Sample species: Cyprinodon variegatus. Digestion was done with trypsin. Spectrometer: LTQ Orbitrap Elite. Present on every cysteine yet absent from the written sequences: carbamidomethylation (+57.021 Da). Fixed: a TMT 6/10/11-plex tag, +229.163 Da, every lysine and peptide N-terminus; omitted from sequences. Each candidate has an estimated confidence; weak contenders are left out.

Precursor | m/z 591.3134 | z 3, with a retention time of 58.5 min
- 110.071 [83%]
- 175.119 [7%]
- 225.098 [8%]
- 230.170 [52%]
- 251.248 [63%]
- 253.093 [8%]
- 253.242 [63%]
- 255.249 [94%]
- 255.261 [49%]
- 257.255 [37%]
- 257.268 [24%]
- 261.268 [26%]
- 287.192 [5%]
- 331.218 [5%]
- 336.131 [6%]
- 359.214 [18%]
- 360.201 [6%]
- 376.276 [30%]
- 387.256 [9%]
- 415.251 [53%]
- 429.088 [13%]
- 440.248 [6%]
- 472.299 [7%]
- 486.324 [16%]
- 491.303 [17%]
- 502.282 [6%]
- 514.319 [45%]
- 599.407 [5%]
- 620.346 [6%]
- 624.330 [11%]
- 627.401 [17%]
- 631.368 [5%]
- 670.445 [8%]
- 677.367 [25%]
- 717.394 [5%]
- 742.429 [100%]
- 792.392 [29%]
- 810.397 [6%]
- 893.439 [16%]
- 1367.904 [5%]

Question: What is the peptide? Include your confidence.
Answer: {"GQVIDHTN[Deamidated]GEDK": 0.99}

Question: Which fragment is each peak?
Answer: imm(H) (110.071); int(DH-CO) (225.098); whole tag (230.170); int(DH) (253.093); b1 (287.192); y1 (376.276); a2 (387.256); b2 (415.251); b6++ (440.248); a3 (486.324); y2 (491.303); b3 (514.319); a4 (599.407); y3 (620.346); b4 (627.401); y4 (677.367); b5 (742.429); y5 (792.392); y6 (893.439)

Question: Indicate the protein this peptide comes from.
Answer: Succinate dehydrogenase [ubiquinone] flavoprotein subunit, mitochondrial (A0A3Q2DQ87), residues 418 to 429.

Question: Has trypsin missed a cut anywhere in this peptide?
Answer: Zero missed sites.

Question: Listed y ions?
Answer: y1, y2, y3, y4, y5 and y6.